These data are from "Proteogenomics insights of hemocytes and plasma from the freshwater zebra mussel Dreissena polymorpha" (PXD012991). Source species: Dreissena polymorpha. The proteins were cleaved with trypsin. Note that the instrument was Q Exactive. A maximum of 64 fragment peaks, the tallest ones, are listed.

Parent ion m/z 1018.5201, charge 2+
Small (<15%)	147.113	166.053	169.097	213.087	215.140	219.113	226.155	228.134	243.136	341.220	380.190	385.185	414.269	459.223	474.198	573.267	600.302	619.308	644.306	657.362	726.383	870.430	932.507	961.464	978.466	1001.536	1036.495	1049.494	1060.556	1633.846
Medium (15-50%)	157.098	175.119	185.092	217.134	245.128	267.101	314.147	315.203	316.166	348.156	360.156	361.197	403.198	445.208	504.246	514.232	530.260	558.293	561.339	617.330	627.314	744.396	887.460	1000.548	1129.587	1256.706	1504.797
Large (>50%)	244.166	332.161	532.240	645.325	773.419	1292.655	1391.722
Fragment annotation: 147.11 -> y1, 244.17 -> y2, 315.20 -> y3, 414.27 -> y4, 561.34 -> y5, 773.42 -> y7, 887.46 -> y8, 1000.55 -> y9, 1129.59 -> y10, 1292.66 -> y11, 1391.72 -> y12, 1504.80 -> y13, 1633.85 -> y14, 185.09 -> b2, 332.16 -> b3, 403.20 -> b4, 532.24 -> b5, 645.33 -> b6, 744.40 -> b7, 1036.50 -> b9, 226.16 -> y2-H2O, 870.43 -> y8-NH3, 314.15 -> b3-H2O, 385.19 -> b4-H2O, 514.23 -> b5-H2O, 627.31 -> b6-H2O, 726.38 -> b7-H2O, 157.10 -> a2, 504.25 -> a5, 617.33 -> a6, 169.10 -> AP internal, 213.09 -> PD internal, 215.14 -> EI-CO internal, 217.13 -> PF-CO internal, 219.11 -> FA internal, 228.13 -> LN internal, 243.14 -> EI internal, 245.13 -> PF internal, 316.17 -> PFA internal, 348.16 -> FAE internal, 360.16 -> PDF internal, 445.21 -> PFAE internal, 459.22 -> PDFV internal, 474.20 -> NPDF internal, 530.26 -> PDFVA internal, 558.29 -> PFAEI internal, 657.36 -> PFAEIV internal
Sequences that fit: {"SPFAEIVYELNPDFVAPK": "99%"}
Formula: C97H142N20O28
Intensity explained: 84%
Source protein: Asparagine--tRNA ligase, cytoplasmic (DPMN_115453, A0A9D4QSH3)
Taxon: Dreissena polymorpha